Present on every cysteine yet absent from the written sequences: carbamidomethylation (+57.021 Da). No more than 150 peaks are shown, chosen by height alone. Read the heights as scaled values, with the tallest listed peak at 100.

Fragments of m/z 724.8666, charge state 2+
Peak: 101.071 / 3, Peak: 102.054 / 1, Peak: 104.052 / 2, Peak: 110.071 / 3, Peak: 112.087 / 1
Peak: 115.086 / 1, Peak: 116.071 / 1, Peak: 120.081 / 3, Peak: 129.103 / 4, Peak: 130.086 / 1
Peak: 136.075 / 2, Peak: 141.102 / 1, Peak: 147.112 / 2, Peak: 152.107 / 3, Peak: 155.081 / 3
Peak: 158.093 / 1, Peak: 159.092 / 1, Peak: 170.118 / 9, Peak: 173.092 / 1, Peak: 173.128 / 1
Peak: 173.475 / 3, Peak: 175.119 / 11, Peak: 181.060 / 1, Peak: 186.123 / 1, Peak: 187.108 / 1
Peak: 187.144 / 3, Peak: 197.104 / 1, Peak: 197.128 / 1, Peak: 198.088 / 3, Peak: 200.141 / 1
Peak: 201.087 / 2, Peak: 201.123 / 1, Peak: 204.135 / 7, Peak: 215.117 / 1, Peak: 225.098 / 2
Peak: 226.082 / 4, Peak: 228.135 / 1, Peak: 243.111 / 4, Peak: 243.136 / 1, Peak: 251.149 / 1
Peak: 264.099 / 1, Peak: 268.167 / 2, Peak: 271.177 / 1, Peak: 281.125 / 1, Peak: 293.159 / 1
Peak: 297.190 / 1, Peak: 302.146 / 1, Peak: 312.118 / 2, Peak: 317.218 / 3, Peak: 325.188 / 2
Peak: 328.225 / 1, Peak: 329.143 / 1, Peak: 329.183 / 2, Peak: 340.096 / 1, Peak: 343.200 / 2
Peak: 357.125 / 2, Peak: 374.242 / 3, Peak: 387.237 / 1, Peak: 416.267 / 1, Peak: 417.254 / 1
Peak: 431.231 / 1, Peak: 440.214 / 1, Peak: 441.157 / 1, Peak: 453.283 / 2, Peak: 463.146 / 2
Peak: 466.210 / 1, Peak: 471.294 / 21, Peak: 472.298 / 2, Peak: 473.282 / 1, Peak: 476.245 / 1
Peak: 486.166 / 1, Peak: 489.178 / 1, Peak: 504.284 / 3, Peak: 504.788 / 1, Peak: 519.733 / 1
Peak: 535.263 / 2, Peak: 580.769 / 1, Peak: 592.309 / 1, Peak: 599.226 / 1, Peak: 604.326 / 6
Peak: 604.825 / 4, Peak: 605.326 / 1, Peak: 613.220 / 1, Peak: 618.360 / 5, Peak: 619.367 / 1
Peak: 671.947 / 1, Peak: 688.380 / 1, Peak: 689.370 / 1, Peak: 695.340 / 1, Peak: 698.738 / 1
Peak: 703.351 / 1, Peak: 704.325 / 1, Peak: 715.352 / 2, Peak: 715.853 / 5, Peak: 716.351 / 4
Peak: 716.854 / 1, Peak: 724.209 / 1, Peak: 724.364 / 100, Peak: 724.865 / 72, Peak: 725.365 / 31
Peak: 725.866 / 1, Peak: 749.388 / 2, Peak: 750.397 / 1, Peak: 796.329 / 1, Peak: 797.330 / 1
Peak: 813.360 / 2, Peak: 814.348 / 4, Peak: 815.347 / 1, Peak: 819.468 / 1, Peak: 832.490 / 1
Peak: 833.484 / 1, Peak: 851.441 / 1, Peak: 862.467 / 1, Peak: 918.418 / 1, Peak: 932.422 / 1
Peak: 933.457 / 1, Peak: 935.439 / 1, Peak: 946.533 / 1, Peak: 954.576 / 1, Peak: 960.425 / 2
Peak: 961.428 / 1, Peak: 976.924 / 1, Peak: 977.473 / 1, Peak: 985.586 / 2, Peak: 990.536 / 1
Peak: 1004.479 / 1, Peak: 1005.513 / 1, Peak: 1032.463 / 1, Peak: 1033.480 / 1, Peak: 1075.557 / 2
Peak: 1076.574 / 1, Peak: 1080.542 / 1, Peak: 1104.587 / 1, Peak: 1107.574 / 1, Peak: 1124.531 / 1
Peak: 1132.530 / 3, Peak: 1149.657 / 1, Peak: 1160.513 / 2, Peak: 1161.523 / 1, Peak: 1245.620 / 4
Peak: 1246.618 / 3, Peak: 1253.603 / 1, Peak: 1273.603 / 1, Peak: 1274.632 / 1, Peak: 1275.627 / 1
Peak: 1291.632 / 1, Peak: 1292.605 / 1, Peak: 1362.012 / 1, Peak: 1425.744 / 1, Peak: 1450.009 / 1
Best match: QNMENK[+86.0368]FPGLGK (prob. 90%)
Mods: hydroxyisobutyrylation on K6
Molecular formula: C63H101N17O20S
Matched intensity: 46%
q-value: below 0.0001
Protein match: Inositol polyphosphate 1-phosphatase (Inpp1, P49442)
Measured neutral mass: 1447.719 Da
Residues the ladder does not order: Q1-N2, M3-E4
Peak assignments: parent++ (724.865); parent++ isotope (725.365); y5+ (471.294); y2+ (204.135); parent-H2O++ (715.853); y6+ (618.360); b10+ (1245.620); b6-NH3+ (814.348); y1-H2O+ (129.103); parent-H2O++ isotope (716.351); b2+ (243.111); b2-NH3+ (226.082); imm(F) (120.081); y4+ (374.242); y3+ (317.218); b9+ (1132.530); b10+ isotope (1246.618); a1+ (101.071); imm(M) (104.052); y5+ isotope (472.298); y1+ (147.112); b3-NH3+ (357.125); PGLG internal (325.188); b2-H2O+ (225.098); b6-H2O+ (813.360); PGL internal (268.167); b7-H2O+ (960.425); y6+ isotope (619.367); imm(E) (102.054); GLG internal (228.135); parent++ 2nd isotope (725.866); y1-NH3+ (130.086); y7+ (832.490); y8+ (946.533); y2-H2O+ (186.123); b6-NH3+ isotope (815.347); b7-H2O+ isotope (961.428); b5-H2O+ (599.226); y2-NH3+ (187.108); parent-H2O++ 2nd isotope (716.854); a2+ (215.117); b4-NH3+ (486.166); NMEN internal (489.178)

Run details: The sample was taken from Mus musculus. Peptides were generated by digestion with trypsin. The peptide ions were fragmented by HCD; the mass spectrometer was Q Exactive Plus.